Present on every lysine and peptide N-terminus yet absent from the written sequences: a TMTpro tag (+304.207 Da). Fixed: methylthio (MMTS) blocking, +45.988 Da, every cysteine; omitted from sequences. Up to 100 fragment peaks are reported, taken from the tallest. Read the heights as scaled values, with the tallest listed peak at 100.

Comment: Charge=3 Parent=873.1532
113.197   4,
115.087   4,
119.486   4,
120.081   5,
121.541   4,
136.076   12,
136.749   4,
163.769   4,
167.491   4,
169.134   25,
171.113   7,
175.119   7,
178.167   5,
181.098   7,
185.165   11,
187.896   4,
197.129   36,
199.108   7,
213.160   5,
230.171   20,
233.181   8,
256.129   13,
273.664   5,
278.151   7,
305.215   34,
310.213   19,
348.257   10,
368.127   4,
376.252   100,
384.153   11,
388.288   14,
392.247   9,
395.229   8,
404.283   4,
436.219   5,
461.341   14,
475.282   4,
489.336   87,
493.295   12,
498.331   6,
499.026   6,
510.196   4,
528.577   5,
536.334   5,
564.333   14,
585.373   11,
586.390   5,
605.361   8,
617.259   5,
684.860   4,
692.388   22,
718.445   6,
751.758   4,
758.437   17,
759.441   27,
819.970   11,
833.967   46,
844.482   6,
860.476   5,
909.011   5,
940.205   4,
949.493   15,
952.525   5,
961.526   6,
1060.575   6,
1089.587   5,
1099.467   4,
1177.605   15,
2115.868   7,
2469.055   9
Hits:
- STAQQELDGKPASPTPVIVA | 90%
Mods: only the fixed ones | Formula: C103[13C]14H195N25[15N]4O37 | Calculated monoisotopic mass: 2616.4620 Da | Precursor mass error: -9.2 ppm | Share of listed intensity explained: 31% | Bonds covered: 9 of 19 | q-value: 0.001 | Protein match: Coatomer subunit beta' (COPB2, P35606) | Organism: Homo sapiens | Cleavage: one end was not made by the enzyme | Order not shown by the fragments: Q5-E6, L7-D8, G9-K10, P11-S13, P14-T15, P16-A20
Matched peaks:
171.113: y2-H2O
256.129: int. PAS
305.215: tag ion
310.213: int. PVI
392.247: b1
395.229: int. PTPV
475.282: b2-H2O
493.295: b2
498.331: y5
536.334: a3
564.333: b3
605.361: int. DGK
692.388: b4
718.445: int. LDGK
833.967: b10^2
909.011: b12-H2O^2
949.493: b6
952.525: b13-H2O^2
961.526: b13^2
1060.575: b15^2
1177.605: b8

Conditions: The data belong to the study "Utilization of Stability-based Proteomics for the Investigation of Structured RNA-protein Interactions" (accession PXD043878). Source species: Homo sapiens. The sample: strain: LNCaP; material: nuclear lysate. Proteins were digested with trypsin. These are HCD spectra acquired on Orbitrap Exploris 480.